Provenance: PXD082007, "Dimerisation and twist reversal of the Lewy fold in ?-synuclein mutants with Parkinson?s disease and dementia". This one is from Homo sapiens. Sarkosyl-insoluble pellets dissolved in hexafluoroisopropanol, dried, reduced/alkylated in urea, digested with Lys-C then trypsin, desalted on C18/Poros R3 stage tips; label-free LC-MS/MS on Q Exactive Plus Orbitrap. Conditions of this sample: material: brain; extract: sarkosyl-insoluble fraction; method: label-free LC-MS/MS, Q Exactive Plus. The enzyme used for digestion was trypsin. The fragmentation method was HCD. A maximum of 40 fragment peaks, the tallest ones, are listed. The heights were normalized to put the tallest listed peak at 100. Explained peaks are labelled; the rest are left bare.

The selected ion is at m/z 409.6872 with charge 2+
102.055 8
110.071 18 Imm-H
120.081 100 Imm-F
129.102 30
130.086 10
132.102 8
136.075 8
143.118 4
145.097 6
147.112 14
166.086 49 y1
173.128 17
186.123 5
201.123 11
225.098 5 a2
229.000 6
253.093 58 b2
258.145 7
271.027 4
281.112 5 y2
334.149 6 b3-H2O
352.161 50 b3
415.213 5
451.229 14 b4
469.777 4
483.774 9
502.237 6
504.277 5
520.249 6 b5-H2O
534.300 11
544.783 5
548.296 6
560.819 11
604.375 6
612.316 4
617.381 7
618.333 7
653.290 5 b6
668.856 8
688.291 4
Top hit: DHVVSDF (0.95)
Chemical formula: C36H51N9O13 | Theoretical neutral mass: 817.3606 Da | Error: -1.0 ppm | Explained intensity: 57% | Source protein: Delta-1-pyrroline-5-carboxylate synthase (ALDH18A1, P54886) | Location: 768-774 | Protein's organism: Homo sapiens | Precursor neutral mass: 817.360 Da | Termini: one end was not made by the enzyme